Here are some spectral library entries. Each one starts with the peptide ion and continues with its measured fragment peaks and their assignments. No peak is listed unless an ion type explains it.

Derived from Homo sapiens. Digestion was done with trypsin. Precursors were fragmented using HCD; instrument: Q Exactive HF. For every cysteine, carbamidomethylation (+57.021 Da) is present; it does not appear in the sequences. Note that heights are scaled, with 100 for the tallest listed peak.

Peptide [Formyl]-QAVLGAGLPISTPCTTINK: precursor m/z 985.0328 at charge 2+
147.113 / 7 [y1],
157.062 / 5 [b1],
200.106 / 5 [a2],
228.099 / 40 [b2],
261.157 / 8 [y2],
299.172 / 25 [a3],
327.168 / 85 [b3],
440.252 / 47 [b4],
497.274 / 56 [b5],
568.311 / 38 [b6],
607.319 / 6 [b7-H2O],
625.332 / 40 [b7],
816.397 / 5 [y7-NH3],
833.421 / 44 [y7],
934.471 / 10 [y8],
1021.504 / 19 [y9],
1231.641 / 100 [y11]
Est. probability: 90%

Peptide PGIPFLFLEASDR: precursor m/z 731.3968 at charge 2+
102.056 / 15 [Imm-E],
120.082 / 33 [Imm-F],
155.082 / 96 [b2],
175.120 / 36 [y1],
240.173 / 16 [a3],
268.168 / 26 [b3],
377.179 / 9 [y3],
448.220 / 10 [y4],
577.260 / 13 [y5],
597.818 / 15 [y10++],
690.340 / 19 [y6],
837.415 / 38 [y7],
950.500 / 27 [y8],
1097.568 / 14 [y9],
1194.627 / 100 [y10]
Est. probability: 99%